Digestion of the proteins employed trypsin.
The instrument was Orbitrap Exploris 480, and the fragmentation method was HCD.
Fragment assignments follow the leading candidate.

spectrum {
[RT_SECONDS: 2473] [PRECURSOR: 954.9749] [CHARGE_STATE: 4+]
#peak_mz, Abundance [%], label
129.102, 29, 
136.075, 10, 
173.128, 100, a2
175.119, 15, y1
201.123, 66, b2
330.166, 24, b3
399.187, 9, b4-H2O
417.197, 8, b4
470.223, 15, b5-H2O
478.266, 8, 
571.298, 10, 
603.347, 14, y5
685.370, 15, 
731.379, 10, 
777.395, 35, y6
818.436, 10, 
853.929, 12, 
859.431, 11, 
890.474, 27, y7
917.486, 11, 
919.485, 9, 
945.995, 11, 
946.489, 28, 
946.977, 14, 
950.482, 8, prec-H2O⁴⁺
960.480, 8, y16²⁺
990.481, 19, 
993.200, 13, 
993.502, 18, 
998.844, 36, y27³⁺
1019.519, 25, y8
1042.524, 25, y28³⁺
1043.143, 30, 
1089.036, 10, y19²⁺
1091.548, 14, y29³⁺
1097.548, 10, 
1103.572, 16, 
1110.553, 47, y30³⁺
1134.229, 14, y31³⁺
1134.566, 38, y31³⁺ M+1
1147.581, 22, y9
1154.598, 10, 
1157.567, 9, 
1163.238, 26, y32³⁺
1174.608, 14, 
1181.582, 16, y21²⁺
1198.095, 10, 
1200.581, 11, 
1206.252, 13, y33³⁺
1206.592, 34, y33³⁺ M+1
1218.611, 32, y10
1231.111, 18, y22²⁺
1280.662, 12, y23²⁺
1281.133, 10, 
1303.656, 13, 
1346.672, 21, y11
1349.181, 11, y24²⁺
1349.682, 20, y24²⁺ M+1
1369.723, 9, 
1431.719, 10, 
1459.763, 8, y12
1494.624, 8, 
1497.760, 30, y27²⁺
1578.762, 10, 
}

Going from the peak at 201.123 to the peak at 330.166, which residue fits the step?
Between the peaks lies a gap of 129.043, matching glutamate (E), for which the residue mass is 129.043.

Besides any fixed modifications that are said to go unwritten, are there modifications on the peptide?
Yes. To be listed: propionamide on C30.

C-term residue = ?
R, that is, arginine.

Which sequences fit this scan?
- SLESAGFMPSLHVVNAGEASKNMLQAQELC[+71.0371]SELVR (confidence 0.90)

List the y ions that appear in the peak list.
y1, y5, y6, y7, y8, y9, y10, y11, y12, y16, y19, y21, y22, y23, y24, y27, y28, y29, y30, y31, y32 and y33.

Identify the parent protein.
3-dehydroquinate synthase (aroB, B2URF8), residues 57 to 91.